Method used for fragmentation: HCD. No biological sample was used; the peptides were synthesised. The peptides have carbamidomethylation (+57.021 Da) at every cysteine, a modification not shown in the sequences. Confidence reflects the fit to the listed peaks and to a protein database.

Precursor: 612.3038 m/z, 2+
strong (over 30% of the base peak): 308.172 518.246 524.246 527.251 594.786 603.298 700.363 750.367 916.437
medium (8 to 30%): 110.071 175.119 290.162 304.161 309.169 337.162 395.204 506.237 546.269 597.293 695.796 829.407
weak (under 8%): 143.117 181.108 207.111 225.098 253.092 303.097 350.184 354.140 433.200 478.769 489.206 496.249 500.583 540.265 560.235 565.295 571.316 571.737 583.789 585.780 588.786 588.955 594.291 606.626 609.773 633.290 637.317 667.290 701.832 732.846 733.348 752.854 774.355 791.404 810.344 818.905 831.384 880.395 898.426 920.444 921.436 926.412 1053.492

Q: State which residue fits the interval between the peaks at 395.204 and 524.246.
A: Observed 129.042, residue mass 129.043, matched to glutamate (E).

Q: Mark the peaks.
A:
* 527.251 = y9++
* 700.363 = y6+
* 916.437 = y8+
* 518.246 = y9-H2O++
* 308.172 = b3+
* 524.246 = b5+
* 829.407 = y7+
* 110.071 = immonium H
* 395.204 = b4+
* 304.161 = y2+
* 290.162 = b3-H2O+
* 506.237 = b5-H2O+
* 175.119 = y1+
* 920.444 = b9+
* 354.140 = int(HSE)
* 225.098 = int(HS)
* 1053.492 = y9+
* 143.117 = a2+
* 583.789 = y10++
* 496.249 = a5+
* 791.404 = b8+
* 898.426 = y8-H2O+
* 433.200 = y3+

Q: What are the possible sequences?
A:
  GLHSEPGLEER [firm]

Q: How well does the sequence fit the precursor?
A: The computed m/z is 612.3044; the error is therefore -1.0 ppm.

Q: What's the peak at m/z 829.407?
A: That's y7+ at m/z 829.407, in other words the last 7 residues (EPGLEER), charge 1+.

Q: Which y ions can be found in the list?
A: y1, y2, y3, y6, y7, y8, y9 and y10.